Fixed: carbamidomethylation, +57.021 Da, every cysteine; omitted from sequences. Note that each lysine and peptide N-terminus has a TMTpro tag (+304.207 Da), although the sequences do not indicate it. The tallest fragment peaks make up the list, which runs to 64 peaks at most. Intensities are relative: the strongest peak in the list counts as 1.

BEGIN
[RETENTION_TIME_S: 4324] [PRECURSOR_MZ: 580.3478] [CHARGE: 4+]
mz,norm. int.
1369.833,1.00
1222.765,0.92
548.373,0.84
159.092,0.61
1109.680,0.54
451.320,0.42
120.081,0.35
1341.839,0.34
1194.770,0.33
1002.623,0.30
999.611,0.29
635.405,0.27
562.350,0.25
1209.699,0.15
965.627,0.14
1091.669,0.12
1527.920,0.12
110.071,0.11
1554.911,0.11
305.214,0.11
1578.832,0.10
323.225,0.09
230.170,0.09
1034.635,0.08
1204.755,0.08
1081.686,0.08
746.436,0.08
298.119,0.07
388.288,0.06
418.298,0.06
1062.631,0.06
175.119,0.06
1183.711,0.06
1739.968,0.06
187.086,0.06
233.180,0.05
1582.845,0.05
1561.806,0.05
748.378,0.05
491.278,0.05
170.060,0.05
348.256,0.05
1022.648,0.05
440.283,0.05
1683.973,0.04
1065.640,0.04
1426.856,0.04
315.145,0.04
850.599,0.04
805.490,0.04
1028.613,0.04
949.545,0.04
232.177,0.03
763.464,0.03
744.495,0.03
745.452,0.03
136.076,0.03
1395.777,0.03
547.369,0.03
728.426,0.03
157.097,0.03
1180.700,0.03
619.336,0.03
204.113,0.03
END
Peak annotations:
y1: 451.320
y2: 548.373
y3: 635.405
y4: 763.464
y5: 949.545
y7: 1209.699
b1: 418.298
b2: 850.599
b3: 965.627
b4: 1022.648
b5: 1109.680
b6: 1222.765
b7: 1369.833
b9: 1683.973
y4-H2O: 745.452
y4-NH3: 746.436
b5-H2O: 1091.669
b6-H2O: 1204.755
a5: 1081.686
a6: 1194.770
a7: 1341.839
int(WQ): 315.145
imm. F: 120.081
imm. W: 159.092
whole tag: 305.214
Peptide candidates:
- LKDGSLFWQSPK (near certain)
Modified residues: only the fixed ones
Formula: C90[13C]21H175N19[15N]6O27
Monoisotopic mass: 2317.3616 Da
Precursor error: +0.2 ppm
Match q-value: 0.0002
Taxon: Rattus norvegicus
Neutral mass: 2317.362 Da
Residues whose order the peaks leave open: none

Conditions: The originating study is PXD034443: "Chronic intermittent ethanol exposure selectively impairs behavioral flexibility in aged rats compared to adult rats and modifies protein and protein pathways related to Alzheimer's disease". Sample organism: Rattus norvegicus. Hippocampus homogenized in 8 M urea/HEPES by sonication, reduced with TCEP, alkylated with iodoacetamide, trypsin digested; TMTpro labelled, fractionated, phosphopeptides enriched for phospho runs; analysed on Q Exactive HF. Experimental condition: material: hippocampus; time: aged (70 weeks old at start); tmt mix: ethanol gavage and water gavage rats; fraction: 22. Proteolysis was carried out with trypsin. Note that the instrument was Q Exactive HF.